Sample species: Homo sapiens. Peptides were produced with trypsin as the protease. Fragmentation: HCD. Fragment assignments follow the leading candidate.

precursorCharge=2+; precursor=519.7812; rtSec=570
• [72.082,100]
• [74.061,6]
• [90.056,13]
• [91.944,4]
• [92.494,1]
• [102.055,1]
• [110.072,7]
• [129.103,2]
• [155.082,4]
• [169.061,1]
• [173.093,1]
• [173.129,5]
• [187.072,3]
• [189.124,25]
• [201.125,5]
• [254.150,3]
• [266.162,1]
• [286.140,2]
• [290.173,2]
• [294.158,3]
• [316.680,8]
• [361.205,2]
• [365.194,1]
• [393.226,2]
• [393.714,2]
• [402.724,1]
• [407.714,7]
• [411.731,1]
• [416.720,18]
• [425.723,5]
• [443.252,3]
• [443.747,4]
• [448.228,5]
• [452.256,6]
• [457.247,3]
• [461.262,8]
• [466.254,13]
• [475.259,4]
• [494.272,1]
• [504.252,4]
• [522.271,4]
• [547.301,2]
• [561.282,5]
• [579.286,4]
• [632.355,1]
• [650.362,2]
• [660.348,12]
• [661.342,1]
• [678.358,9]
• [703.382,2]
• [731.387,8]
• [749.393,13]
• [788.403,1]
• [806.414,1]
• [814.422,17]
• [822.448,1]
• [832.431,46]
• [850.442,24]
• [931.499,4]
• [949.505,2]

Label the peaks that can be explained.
{"90.056": "y1 +A", "189.124": "y2 +V", "290.173": "y3 +T", "361.205": "y4 +A", "187.072": "b2 +EG", "286.140": "b3 +V", "522.271": "b5 +VH", "579.286": "b6 +G", "678.358": "b7 +V", "749.393": "b8 +A", "850.442": "b9 +T", "425.723": "b9(2+)", "949.505": "b10 +V", "475.259": "b10(2+)", "169.061": "b2-H2O", "504.252": "b5-H2O", "561.282": "b6-H2O", "660.348": "b7-H2O", "731.387": "b8-H2O", "832.431": "b9-H2O", "416.720": "b9-H2O(2+)", "931.499": "b10-H2O", "466.254": "b10-H2O(2+)", "102.055": "a1", "494.272": "a5", "650.362": "a7", "822.448": "a9", "155.082": "internal AT-H2O", "173.093": "internal AT", "173.129": "internal TV-CO", "201.125": "internal TV", "294.158": "internal VHG", "365.194": "internal HGVA", "393.226": "internal GVVH", "72.082": "imm(V)", "74.061": "imm(T)", "110.072": "imm(H)"}

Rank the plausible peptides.
1. EGVVHGVATVA - 0.99

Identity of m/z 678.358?
m/z 678.358: b7, the first 7 residues (EGVVHGV), charge 1+.

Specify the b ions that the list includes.
b2, b3, b5, b6, b7, b8, b9 and b10.

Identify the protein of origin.
Alpha-synuclein (SNCA, P37840), residues 46 to 56.

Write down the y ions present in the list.
y1, y2, y3 and y4.